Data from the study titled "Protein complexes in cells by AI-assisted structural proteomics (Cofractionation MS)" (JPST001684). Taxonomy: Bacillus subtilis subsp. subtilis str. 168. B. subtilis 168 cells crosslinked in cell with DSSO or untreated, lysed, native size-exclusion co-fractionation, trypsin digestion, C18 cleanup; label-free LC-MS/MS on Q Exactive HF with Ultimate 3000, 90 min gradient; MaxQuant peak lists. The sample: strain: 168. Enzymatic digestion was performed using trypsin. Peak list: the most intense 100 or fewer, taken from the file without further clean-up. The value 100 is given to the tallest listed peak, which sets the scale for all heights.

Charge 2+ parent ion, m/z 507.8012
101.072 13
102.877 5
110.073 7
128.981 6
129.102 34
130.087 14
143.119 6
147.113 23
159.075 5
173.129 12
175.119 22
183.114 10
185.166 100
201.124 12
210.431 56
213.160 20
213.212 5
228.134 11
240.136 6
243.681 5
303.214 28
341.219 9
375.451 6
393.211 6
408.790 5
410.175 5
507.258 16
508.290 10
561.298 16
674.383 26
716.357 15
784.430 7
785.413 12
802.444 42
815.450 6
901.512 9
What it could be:
- LVQLEEKR - 0.99
PTMs: none | Calculated monoisotopic mass: 1013.5869 Da | Share of listed intensity explained: 55% | Protein match: Surfactin synthase subunit 2 (srfAB, Q04747) | Protein positions: 1167-1174 | Neutral mass: 1013.588 Da
Assigned peaks: imm(Q) (101.07), y1 (175.12), a2 (185.17), b2 (213.16), internal VQ (228.13), y2 (303.21), b3 (341.22), y6-NH3^2 (393.21), y4 (561.30), y5 (674.38), y6-H2O (784.43), y6-NH3 (785.41), y6 (802.44), y7 (901.51)